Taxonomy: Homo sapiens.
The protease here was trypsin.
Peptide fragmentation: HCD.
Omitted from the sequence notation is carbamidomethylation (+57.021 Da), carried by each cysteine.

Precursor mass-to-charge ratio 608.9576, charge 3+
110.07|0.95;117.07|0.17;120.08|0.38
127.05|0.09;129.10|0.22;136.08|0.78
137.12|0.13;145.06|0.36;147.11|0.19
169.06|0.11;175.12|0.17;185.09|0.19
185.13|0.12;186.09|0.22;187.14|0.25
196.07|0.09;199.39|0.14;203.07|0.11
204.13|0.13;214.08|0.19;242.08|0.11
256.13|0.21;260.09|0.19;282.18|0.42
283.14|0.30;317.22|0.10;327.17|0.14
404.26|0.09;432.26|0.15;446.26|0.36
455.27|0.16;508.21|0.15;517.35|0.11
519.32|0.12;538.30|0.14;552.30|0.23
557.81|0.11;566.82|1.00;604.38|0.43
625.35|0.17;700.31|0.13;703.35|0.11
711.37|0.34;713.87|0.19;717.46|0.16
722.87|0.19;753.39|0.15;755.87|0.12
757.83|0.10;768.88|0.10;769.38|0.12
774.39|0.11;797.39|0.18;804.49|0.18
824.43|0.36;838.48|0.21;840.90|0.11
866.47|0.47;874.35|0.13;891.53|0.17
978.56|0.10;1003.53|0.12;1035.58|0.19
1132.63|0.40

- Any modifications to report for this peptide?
  No.

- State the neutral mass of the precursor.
  Take the m/z, subtract 1.00728, multiply what remains by 3, and you get 1823.851 Da.

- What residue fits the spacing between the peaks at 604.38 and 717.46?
  Peak-to-peak difference 113.08; matches leucine or isoleucine (L/I), residue mass 113.08.

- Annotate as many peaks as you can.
  m/z 147.11: y1 +K
m/z 404.26: y3 +TR
m/z 517.35: y4 +L
m/z 604.38: y5 +S
m/z 717.46: y6 +L
m/z 804.49: y7 +S
m/z 891.53: y8 +S
m/z 446.26: y8(2+)
m/z 978.56: y9 +S
m/z 1035.58: y10 +G
m/z 1132.63: y11 +P
m/z 566.82: y11(2+)
m/z 711.37: y14(2+) +SDS
m/z 768.88: y15(2+) +D
m/z 797.39: y16(2+) +G
m/z 840.90: y17(2+) +S
m/z 145.06: b2 +GS
m/z 129.10: y1-H2O
m/z 557.81: y11-H2O(2+)
m/z 127.05: b2-H2O
m/z 214.08: b3-H2O
m/z 117.07: a2
m/z 242.08: internal-SGD-H2O
m/z 260.09: internal-SGD
m/z 769.38: y15(2+)+i

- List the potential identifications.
  - GSSGDSDSPGSSSLSLTRK	0.99

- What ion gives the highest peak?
  You are looking at y11(2+) at m/z 566.82, which corresponds to the last 11 residues (PGSSSLSLTRK), charge 2+.

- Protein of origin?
  SH3 and PX domain-containing protein 2A (SH3PXD2A, Q5TCZ1), residues 637 to 655.

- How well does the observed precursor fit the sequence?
  The computed m/z is 608.9572; the error is therefore +0.7 ppm.